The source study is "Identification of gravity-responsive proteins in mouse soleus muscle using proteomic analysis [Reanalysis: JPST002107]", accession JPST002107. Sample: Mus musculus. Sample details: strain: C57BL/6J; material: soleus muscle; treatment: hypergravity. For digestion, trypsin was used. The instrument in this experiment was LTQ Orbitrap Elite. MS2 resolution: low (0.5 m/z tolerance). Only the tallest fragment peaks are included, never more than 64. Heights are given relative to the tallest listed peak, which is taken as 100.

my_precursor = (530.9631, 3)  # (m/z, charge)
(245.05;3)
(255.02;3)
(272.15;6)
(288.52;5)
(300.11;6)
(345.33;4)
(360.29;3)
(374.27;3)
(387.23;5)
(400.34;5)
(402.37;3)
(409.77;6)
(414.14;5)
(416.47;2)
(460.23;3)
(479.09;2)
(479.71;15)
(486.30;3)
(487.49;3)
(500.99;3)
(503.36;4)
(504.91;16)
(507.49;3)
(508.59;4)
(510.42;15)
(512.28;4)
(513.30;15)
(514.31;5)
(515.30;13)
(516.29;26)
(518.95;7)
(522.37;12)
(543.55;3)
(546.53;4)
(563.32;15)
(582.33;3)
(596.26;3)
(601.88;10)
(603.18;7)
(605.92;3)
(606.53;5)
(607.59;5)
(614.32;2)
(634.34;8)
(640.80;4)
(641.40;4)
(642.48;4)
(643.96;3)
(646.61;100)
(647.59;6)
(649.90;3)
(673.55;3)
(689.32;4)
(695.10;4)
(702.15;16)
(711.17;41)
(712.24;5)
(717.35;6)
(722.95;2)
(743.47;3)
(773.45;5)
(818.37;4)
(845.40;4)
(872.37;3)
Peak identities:
606.53	y5
646.61	y11^2
711.17	y12^2
300.11	b2
387.23	b3
614.32	b5
743.47	b6
872.37	b7
702.15	y12-H2O^2
272.15	a2
Peptide call: (cam)-IESLNEEIAFLKK
Conf.: fairly high, 85%
PTMs: carbamidomethylation on the N-terminus | Theoretical neutral mass: 1589.8665 Da | Error: +0.6 ppm | Matched intensity: 37% | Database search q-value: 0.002 | Protein match: Desmin (Des, P31001)